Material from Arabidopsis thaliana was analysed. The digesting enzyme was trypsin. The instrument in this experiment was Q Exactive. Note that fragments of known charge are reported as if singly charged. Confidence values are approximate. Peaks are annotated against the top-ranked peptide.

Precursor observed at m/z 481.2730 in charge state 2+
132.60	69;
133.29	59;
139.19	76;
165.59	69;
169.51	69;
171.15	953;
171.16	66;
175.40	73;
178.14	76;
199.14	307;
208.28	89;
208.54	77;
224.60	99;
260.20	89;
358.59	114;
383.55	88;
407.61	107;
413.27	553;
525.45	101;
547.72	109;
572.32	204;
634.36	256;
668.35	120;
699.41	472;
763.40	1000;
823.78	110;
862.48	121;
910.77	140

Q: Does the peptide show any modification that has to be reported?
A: Yes, it has oxidation on M5.

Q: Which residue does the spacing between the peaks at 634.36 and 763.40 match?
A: The step is 129.04; glutamate (E) has residue mass 129.04 and matches it.

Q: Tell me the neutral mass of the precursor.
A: Take the m/z, subtract 1.00728, multiply what remains by 2, and you get 960.531 Da.

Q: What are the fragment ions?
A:
m/z 171.15: a(2)
m/z 199.14: b(2)
m/z 260.20: y(2)
m/z 634.36: y(6)
m/z 699.41: y(7)-CH4SO
m/z 763.40: y(7)
m/z 862.48: y(8)

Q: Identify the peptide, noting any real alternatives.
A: VVEGM[+15.9949]AVIK [99%]